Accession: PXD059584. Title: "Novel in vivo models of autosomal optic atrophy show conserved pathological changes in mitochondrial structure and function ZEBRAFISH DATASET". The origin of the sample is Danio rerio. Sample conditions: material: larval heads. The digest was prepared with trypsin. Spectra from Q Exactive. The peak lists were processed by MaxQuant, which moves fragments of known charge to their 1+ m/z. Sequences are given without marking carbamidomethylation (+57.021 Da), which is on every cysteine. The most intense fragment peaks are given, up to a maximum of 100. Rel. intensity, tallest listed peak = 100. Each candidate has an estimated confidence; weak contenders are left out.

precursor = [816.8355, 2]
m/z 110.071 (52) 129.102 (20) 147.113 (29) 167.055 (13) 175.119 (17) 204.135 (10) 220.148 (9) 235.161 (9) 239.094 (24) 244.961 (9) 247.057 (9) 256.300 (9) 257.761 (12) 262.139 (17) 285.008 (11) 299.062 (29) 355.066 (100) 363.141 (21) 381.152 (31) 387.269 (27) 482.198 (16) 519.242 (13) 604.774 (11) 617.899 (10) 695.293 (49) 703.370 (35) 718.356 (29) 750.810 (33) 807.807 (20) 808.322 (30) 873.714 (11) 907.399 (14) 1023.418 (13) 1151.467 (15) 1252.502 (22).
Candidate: DQHTEDTTGEEQDK
Certainty: 99%
PTMs: none; Formula: C63H97N19O32; Calculated monoisotopic mass: 1631.6547 Da; Explained intensity: 44%; Bond coverage: 7 of 13; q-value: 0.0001; Protein: Enolase-phosphatase E1 (si:ch211-137a8.4, X1WH50); Protein's organism: Danio rerio; Observed mass: 1631.656 Da; Stretches of unproven order: D1-Q2, E5-D6, T7-E10, E11-Q12
Ions assigned:
Imm-H	110.071
y12^2+	695.293
y13-NH3^2+	750.810
b3	381.152
precursor-NH3^2+	808.322
y1	147.113
b3-H2O	363.141
y1-H2O	129.102
y2	262.139
b4	482.198
y10	1151.467
y8	907.399
y4	519.242